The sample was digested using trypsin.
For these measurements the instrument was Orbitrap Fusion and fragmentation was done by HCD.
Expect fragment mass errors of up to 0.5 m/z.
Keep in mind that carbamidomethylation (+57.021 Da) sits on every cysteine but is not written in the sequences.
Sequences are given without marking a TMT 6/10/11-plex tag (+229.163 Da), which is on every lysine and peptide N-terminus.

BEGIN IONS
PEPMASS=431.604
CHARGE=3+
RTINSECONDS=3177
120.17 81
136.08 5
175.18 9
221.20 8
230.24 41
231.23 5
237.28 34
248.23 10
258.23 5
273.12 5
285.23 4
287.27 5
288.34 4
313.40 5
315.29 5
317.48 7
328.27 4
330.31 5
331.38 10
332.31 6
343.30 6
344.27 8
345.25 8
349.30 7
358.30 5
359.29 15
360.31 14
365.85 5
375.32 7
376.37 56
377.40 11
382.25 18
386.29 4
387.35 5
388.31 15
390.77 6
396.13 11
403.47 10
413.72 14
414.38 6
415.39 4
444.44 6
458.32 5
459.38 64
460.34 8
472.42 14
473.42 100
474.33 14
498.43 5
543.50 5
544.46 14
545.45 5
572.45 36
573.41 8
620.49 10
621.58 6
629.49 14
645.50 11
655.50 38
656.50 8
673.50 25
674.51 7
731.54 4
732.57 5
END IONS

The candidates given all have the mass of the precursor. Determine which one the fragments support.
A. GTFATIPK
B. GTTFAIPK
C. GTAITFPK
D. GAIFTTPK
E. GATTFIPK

C
b and y ions matched: 6 for A, 5 for B, 9 for C, 5 for D and 6 for E.

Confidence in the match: secure
Annotated peaks: immonium F at 120.17; b3++ at 230.24; y2++ at 237.28; b1 at 287.27; y1-H2O at 358.30; y1-NH3 at 359.29; y1 at 376.37; y1 13C at 377.40; b2 at 388.31; b3 or b7++ at 459.38; y2 at 473.42; y2 13C at 474.33; b4 at 572.45; b4 13C at 573.41; y3 at 620.49; b5-H2O at 655.50; b5-H2O 13C at 656.50; b5 at 673.50; b5 13C at 674.51